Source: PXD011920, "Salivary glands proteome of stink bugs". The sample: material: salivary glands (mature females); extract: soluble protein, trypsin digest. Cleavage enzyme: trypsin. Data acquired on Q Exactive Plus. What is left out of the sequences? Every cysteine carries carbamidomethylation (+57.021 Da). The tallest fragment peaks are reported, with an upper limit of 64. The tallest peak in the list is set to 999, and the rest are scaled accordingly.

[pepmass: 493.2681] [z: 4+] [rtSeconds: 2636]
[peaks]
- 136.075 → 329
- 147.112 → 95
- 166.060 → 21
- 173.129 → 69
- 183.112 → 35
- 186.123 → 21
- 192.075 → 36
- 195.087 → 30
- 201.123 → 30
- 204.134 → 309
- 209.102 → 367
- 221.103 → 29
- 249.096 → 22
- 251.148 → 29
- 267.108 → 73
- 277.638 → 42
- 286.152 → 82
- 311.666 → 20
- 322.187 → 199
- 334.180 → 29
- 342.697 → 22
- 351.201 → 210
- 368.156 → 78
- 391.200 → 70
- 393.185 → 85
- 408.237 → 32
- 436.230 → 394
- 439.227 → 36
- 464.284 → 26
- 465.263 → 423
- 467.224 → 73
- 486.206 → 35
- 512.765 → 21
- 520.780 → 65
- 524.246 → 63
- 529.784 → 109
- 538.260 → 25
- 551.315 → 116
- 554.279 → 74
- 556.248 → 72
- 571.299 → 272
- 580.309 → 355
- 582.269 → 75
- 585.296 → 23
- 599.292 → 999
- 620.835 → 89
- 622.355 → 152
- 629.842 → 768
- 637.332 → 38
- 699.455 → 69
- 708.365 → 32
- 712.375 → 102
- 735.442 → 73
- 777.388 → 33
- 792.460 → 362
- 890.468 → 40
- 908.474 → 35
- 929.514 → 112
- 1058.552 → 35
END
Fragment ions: 147.11 (y1), 204.13 (y2), 351.20 (y3), 464.28 (y4), 551.32 (y5), 622.36 (y6), 735.44 (y7), 792.46 (y8), 929.51 (y9), 465.26 (y9^2+), 1058.55 (y10), 529.78 (y10^2+), 580.31 (y11^2+), 629.84 (y12^2+), 209.10 (b2), 322.19 (b3), 436.23 (b4), 599.29 (b5), 712.38 (b6), 186.12 (y2-18), 334.18 (y3-17), 520.78 (y10-18^2+), 571.30 (y11-18^2+), 620.84 (y12-18^2+), 582.27 (b5-17), 408.24 (a4), 173.13 (int. VT-28), 183.11 (int. VT-18), 195.09 (int. HG), 201.12 (int. VT), 249.10 (int. EH-18), 251.15 (int. HI), 267.11 (int. EH), 368.16 (int. TEH), 391.20 (int. INY), 467.22 (int. VTEH), 136.08 (Y immonium)
Candidate: AHINYIVTEHGIASLFGK - 0.99
Modifications: none
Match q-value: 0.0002